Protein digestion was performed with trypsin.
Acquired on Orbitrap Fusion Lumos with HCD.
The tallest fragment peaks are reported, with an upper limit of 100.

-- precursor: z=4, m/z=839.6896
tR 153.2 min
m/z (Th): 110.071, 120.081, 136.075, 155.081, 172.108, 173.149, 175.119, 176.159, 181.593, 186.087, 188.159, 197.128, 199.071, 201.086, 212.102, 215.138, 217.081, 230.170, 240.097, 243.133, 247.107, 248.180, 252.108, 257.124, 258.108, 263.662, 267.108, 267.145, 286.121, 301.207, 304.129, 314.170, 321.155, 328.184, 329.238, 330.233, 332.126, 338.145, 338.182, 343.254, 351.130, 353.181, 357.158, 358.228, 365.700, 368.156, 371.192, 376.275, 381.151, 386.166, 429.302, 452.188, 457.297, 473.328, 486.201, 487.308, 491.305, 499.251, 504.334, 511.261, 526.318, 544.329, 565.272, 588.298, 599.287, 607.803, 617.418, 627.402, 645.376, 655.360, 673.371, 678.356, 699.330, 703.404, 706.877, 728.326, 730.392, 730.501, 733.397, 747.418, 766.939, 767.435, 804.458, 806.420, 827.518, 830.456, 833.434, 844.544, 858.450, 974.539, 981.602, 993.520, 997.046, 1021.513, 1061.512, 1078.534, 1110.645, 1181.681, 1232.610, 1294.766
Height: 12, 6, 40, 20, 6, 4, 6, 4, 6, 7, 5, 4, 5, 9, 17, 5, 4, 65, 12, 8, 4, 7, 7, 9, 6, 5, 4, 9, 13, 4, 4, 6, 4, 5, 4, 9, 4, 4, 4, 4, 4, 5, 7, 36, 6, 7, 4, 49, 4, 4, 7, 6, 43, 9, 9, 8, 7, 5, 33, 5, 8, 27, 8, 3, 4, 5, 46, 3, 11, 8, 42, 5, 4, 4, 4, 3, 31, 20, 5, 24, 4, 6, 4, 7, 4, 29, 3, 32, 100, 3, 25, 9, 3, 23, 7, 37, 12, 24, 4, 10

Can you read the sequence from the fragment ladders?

The 4+ precursor at m/z 839.6896 corresponds to a neutral mass of 3354.729 Da.

y series | from C-terminus | start H2O + H+ (19.018):
y1 376.275: +357.257 = K(+229.16)
y2 504.334: +128.059 = Q
y3 617.418: +113.084 = L/I
y4 730.501: +113.083 = L/I
y5 844.544: +114.043 = N
y6 981.602: +137.058 = H
y7 1110.645: +129.043 = E
y8 1181.681: +71.036 = A
y9 1294.766: +113.085 = L/I
Subtracting the last y ion from MH+: 2060.97 = residues left unassigned

b-ion series, N-terminus onward, starting at 1.007 (a proton):
b1 358.228: +357.221 = Q with the terminal +229.16
b2 457.297: +99.069 = V
b3 544.329: +87.032 = S
b4 673.371: +129.042 = E
b5 730.392: +57.021 = G
b6 858.450: +128.058 = Q
b7 1021.513: +163.063 = Y
b8 1078.534: +57.021 = G
b10 1232.610: +154.076 = a gap that could be G + P

Joining the ladders at b 1232.610 and y 1294.766: 829.37 = residues left unassigned

Putting the steps together: [+229.1629]-QVSEGQYG[gap 154.076][gap 829.37]LAEHNLLQK[+229.1629]. This is not a full sequence. I and L are not distinguished.

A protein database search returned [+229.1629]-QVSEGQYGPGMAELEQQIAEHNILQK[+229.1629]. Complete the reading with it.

154.076 Da is PG, whose residues add up to 154.074.
829.37 Da is MAELEQQ, whose residues add up to 829.364.
Its calculated mass is 3354.728 Da, and the precursor gives 3354.729.

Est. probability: 99%
Peak annotations:
| m/z | ion |
|---|---|
| 376.28 | y1 +K[+229.1629] |
| 504.33 | y2 +Q |
| 617.42 | y3 +L |
| 730.50 | y4 +I |
| 844.54 | y5 +N |
| 981.60 | y6 +H |
| 491.31 | y6(2+) |
| 1110.65 | y7 +E |
| 1181.68 | y8 +A |
| 1294.77 | y9 +I |
| 997.05 | y15(2+) |
| 833.43 | y20(3+) |
| 358.23 | b1 +[+229.1629]-Q |
| 457.30 | b2 +V |
| 544.33 | b3 +S |
| 673.37 | b4 +E |
| 730.39 | b5 +G |
| 858.45 | b6 +Q |
| 1021.51 | b7 +Y |
| 1078.53 | b8 +G |
| 1232.61 | b10 +PG |
| 487.31 | y2-17 |
| 827.52 | y5-17 |
| 703.40 | y10-17(2+) |
| 766.94 | y11-18(2+) |
| 767.44 | y11-17(2+) |
| 526.32 | b3-18 |
| 655.36 | b4-18 |
| 1061.51 | b8-17 |
| 330.23 | a1 |
| 429.30 | a2 |
| 645.38 | a4 |
| 830.46 | a6 |
| 993.52 | a7 |
| 155.08 | internal-GP |
| 186.09 | internal-GQ |
| 199.07 | internal-SE-18 |
| 201.09 | internal-AE |
| 212.10 | internal-GPG |
| 215.14 | internal-EL-28 |
| 217.08 | internal-SE |
| 240.10 | internal-EQ-18 |
| 243.13 | internal-EL |
| 252.11 | internal-HN |
| 257.12 | internal-QQ |
| 258.11 | internal-EQ |
| 267.11 | internal-EH |
| 286.12 | internal-PGM |
| 314.17 | internal-AEL |
| 332.13 | internal-MAE |
| 338.15 | internal-AEH |
| 353.18 | internal-LEQ-18 |
| 357.16 | internal-PGMA |
| 368.16 | internal-EQQ-18 |
| 371.19 | internal-LEQ |
| 381.15 | internal-EHN |
| 386.17 | internal-EQQ |
| 452.19 | internal-AEHN |
| 486.20 | internal-PGMAE |
| 499.25 | internal-LEQQ |
| 599.29 | internal-PGMAEL |
| 110.07 | imm H |
| 136.08 | imm Y |
| 230.17 | tag ion |